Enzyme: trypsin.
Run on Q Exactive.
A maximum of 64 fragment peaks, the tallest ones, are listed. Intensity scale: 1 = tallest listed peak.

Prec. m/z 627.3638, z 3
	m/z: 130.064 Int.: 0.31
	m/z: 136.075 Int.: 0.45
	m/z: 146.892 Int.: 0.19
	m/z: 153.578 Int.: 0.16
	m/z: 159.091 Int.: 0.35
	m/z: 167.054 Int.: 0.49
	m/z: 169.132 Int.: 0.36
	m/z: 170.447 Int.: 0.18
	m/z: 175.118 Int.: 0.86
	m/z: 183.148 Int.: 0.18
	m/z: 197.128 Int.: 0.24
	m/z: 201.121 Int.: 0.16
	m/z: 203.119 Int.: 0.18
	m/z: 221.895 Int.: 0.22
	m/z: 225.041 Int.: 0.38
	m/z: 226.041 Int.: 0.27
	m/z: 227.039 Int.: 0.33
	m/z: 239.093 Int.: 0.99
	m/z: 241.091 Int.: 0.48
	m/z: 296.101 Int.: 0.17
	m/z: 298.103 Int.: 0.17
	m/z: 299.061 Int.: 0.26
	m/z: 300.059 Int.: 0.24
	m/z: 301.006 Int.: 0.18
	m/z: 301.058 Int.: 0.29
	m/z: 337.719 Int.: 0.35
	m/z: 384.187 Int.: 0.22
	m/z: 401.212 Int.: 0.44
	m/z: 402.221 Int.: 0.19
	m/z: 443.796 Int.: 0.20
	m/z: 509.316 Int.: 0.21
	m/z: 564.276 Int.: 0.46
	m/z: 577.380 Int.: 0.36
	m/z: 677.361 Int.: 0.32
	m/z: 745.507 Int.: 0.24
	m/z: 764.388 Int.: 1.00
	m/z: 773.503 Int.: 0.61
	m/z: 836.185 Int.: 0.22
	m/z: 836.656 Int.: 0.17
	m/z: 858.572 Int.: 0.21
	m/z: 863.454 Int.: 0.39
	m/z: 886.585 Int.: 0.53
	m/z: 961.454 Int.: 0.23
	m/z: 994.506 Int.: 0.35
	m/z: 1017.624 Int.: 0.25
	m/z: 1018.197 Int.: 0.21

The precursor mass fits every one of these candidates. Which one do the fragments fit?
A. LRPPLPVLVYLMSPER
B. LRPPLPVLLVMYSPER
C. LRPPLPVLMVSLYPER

Choice C (LRPPLPVLMVSLYPER). Matches among the b and y ions: 8 for A, 8 for B and 14 for C.

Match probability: 0.99
Marked peaks: 175.118: y1 +R, 401.212: y3 +PE, 564.276: y4 +Y, 677.361: y5 +L, 764.388: y6 +S, 863.454: y7 +V, 994.506: y8 +M, 577.380: b5, 337.719: b6++ +P, 773.503: b7 +V, 886.585: b8 +L, 443.796: b8++, 1017.624: b9 +M, 509.316: b9++, 384.187: y3-NH3, 745.507: a7, 169.132: int(PV-CO), 197.128: int(PV), 201.121: int(SL), 136.075: Imm-Y